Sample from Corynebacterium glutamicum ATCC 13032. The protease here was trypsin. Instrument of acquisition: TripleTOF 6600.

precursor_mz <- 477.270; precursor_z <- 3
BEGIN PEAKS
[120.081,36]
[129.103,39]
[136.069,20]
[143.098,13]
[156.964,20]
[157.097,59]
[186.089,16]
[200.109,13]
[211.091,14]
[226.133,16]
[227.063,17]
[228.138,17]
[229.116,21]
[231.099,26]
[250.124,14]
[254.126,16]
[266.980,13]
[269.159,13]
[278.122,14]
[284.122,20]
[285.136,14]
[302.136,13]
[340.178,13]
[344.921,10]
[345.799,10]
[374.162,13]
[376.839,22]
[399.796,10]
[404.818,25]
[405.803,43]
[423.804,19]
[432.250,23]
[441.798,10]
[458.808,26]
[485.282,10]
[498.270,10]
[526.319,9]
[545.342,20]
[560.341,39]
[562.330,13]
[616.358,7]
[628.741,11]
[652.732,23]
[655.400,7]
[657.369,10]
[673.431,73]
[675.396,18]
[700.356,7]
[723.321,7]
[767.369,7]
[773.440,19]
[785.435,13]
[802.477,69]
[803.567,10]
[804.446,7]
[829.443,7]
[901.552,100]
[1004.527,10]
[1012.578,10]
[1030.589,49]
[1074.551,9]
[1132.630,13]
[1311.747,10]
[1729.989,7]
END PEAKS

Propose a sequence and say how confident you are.
VGAATEVELKERK (very strong, 99%)

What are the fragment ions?
432.25 y3, 560.34 y4, 673.43 y5, 802.48 y6, 901.55 y7, 1030.59 y8, 157.10 b2, 228.14 b3, 1012.58 y8-H2O, 657.37 y12-NH3(2+), 129.10 a2, 284.12 internal ATE-H2O, 302.14 internal ATE

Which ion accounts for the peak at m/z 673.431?
That peak, m/z 673.431, is y5: the last 5 residues (LKERK), charge 1+.

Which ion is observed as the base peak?
Peak m/z 901.552 -> y7: the last 7 residues (VELKERK), charge 1+.